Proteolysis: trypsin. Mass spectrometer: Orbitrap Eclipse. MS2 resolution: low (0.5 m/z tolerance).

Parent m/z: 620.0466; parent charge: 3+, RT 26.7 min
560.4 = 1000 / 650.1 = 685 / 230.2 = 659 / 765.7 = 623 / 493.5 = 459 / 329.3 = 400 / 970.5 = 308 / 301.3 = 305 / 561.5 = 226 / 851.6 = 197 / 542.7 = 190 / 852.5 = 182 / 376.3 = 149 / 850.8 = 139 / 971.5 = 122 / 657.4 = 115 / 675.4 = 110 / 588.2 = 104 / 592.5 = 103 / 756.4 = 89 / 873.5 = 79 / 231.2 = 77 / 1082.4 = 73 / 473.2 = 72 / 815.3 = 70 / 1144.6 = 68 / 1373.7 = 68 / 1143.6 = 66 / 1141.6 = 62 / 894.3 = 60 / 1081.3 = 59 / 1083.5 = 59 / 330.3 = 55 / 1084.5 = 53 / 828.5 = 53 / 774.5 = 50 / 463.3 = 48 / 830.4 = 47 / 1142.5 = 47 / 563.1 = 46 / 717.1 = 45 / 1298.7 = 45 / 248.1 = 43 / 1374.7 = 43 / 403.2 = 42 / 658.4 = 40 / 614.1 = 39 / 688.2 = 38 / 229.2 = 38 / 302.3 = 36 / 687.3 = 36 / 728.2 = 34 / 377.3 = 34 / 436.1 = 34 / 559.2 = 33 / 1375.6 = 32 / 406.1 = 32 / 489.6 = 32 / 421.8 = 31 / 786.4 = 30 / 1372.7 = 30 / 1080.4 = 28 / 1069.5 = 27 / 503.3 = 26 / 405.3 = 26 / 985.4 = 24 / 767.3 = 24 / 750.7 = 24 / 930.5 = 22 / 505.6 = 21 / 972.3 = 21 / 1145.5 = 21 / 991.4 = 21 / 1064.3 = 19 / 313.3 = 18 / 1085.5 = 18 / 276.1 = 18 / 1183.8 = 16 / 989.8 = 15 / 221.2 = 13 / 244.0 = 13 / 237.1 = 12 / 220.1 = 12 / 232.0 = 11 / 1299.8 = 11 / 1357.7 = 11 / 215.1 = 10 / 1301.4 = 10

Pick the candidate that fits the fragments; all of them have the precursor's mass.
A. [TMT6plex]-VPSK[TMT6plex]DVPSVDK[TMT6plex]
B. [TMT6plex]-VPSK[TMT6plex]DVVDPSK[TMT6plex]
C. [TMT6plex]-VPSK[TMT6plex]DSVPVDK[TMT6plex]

Option B: [TMT6plex]-VPSK[TMT6plex]DVVDPSK[TMT6plex]. Compare the matched b and y ions: 11 for A, 19 for B and 10 for C.

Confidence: 99%
Fragment ions: a1 at 301.3; b1 at 329.3; y1 at 376.3; y1 iso1 at 377.3; y2 at 463.3; b5²⁺ at 493.5; b6²⁺ at 542.7; y3 at 560.4; y3 iso1 at 561.5; b7²⁺ at 592.5; b8²⁺ at 650.1; y4-H2O at 657.4; y4 at 675.4; y9²⁺ at 717.1; y5-H2O or y10-H2O²⁺ at 756.4; y10²⁺ at 765.7; y5 at 774.5; y6 at 873.5; b7 at 1183.8; b8 at 1298.7; b8 iso1 at 1299.8